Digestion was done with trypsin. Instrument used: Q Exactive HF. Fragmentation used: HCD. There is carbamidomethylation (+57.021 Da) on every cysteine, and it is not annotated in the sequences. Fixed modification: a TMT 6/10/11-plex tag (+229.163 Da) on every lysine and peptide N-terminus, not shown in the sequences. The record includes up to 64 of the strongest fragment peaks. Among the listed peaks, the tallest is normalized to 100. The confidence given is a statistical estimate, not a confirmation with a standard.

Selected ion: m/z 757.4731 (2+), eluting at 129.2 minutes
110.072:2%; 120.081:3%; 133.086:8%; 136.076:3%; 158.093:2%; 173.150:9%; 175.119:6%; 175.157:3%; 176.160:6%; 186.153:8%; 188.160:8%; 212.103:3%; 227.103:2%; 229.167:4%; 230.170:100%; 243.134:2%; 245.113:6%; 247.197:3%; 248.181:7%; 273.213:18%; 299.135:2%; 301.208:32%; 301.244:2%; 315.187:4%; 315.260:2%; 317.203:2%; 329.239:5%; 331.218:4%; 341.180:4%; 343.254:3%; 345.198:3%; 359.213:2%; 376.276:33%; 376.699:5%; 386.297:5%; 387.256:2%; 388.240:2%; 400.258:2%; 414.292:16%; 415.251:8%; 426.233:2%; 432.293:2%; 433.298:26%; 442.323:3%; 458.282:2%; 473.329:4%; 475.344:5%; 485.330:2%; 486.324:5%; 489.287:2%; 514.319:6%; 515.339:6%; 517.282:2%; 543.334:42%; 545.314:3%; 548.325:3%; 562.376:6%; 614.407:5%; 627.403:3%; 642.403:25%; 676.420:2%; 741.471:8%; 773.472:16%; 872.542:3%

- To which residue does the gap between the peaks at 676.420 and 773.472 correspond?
  Gap: 97.052 | Match: proline (P) | Residue mass: 97.053

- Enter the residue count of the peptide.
  10 residues long.

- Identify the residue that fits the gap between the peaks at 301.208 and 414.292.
  The gap amounts to 113.084; the matching residue is leucine or isoleucine (L/I) at residue mass 113.084.

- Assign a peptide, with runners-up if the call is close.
  ALEVVPNSVK
Certainty: confident, 99%

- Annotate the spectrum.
  212.103 (internal PN); 230.170 (intact tag); 243.134 (internal LE); 273.213 (a1+); 299.135 (internal PNS); 301.208 (b1+); 376.276 (y1+); 386.297 (a2+); 414.292 (b2+); 475.344 (y2+); 515.339 (a3+); 543.334 (b3+); 562.376 (y3+); 614.407 (a4+); 642.403 (b4+); 676.420 (y4+); 741.471 (b5+); 773.472 (y5+); 872.542 (y6+)

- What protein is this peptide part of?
  PRP1 splicing factor N-terminal domain-containing protein (EMIHUDRAFT_419034, R1E6U8), residues 373 to 382.

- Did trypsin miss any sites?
  No site was missed.

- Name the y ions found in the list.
  y1, y2, y3, y4, y5 and y6.